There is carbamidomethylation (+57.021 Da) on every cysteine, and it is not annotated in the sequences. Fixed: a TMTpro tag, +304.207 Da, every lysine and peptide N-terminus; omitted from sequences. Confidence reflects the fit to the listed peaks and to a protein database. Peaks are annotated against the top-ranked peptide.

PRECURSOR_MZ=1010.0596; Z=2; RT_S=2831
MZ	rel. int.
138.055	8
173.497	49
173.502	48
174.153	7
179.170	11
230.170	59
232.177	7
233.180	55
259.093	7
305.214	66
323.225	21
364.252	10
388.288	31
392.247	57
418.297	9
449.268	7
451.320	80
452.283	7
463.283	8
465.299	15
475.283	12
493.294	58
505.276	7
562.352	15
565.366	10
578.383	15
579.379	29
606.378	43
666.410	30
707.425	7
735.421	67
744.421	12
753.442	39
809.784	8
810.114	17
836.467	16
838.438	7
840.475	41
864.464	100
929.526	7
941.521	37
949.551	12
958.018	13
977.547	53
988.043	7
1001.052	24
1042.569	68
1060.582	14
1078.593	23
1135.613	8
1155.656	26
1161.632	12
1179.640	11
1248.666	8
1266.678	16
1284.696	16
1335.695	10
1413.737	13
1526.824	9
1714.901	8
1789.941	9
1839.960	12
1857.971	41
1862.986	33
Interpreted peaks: y1 (451.32), y2 (579.38), y3 (666.41), y4 (753.44), y5 (840.48), y6 (941.52), y7 (1042.57), y8 (1155.66), y9 (1284.70), y10 (1413.74), y11 (1526.82), b1 (392.25), b2 (493.29), b3 (606.38), b4 (735.42), b5 (864.46), b6 (977.55), b7 (1078.59), b8 (1179.64), b9 (1266.68), y2-17 (562.35), b2-18 (475.28), b7-18 (1060.58), b8-18 (1161.63), b9-18 (1248.67), b10-18 (1335.70), a1 (364.25), a2 (465.30), a3 (578.38), a4 (707.43), a5 (836.47), a6 (949.55), parent-18(2+) (1001.05), EE internal (259.09), intact tag (305.21)
Shortlist:
1. STIEEITTSSSQK	0.99
Modifications: only the fixed ones
Share of listed intensity explained: 67%
Backbone bonds with an ion: 12 of 12
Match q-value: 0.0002
From protein: Alpha-internexin (Ina, P23565)
Position in protein: 492-504
Precursor neutral mass: 2018.105 Da
Residues the ladder does not order: none

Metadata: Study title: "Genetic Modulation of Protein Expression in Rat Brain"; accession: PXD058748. The sample material stems from Rattus norvegicus. Conditions of this sample: material: whole brain. Protease for the digest: trypsin. Acquisition: HCD on Orbitrap Fusion.